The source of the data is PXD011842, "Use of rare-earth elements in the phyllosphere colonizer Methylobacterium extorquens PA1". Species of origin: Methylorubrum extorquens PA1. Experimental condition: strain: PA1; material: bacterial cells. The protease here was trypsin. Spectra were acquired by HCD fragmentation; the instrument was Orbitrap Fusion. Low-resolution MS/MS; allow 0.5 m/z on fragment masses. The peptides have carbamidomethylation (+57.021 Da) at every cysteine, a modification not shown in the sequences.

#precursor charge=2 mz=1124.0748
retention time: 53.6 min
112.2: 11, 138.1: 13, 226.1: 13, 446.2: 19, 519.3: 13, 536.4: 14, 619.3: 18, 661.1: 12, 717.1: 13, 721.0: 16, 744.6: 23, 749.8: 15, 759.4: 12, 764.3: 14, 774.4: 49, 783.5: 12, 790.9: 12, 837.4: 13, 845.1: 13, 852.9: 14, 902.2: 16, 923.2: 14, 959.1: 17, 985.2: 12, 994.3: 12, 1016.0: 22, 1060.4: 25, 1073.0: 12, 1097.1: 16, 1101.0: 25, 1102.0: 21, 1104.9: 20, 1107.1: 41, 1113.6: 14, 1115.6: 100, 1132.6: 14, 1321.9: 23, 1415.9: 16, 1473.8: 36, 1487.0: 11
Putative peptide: DSKDLSDANANTLKGVVEATAK
Confidence in the match: 0.90
PTMs: none
Formula: C93H159N27O37
Calculated mass: 2246.1390 Da
Precursor error: -1.8 ppm
Backbone bonds with an ion: 7 of 21
Source protein: ATP synthase subunit alpha (atpA, A9W2R3)
Species: Methylorubrum extorquens
Residues whose order the peaks leave open: D1-K3, S6-D7, N9-K14, G15-V17, E18-K22
Identified fragments:
112.2: 11 <n/a>, 138.1: 13 <n/a>, 226.1: 13 <n/a>, 446.2: 19 <b4>, 519.3: 13 <y5>, 536.4: 14 <n/a>, 619.3: 18 <n/a>, 661.1: 12 <n/a>, 717.1: 13 <n/a>, 721.0: 16 <n/a>, 744.6: 23 <n/a>, 749.8: 15 <n/a>, 759.4: 12 <n/a>, 764.3: 14 <n/a>, 774.4: 49 <y8>, 783.5: 12 <n/a>, 790.9: 12 <n/a>, 837.4: 13 <n/a>, 845.1: 13 <y17^2+>, 852.9: 14 <n/a>, 902.2: 16 <n/a>, 923.2: 14 <n/a>, 959.1: 17 <y19^2+>, 985.2: 12 <n/a>, 994.3: 12 <n/a>, 1016.0: 22 <n/a>, 1060.4: 25 <n/a>, 1073.0: 12 <n/a>, 1097.1: 16 <n/a>, 1101.0: 25 <n/a>, 1102.0: 21 <n/a>, 1104.9: 20 <n/a>, 1107.1: 41 <n/a>, 1113.6: 14 <b11-18>, 1115.6: 100 <n/a>, 1132.6: 14 <n/a>, 1321.9: 23 <n/a>, 1415.9: 16 <y14>, 1473.8: 36 <b14>, 1487.0: 11 <y15>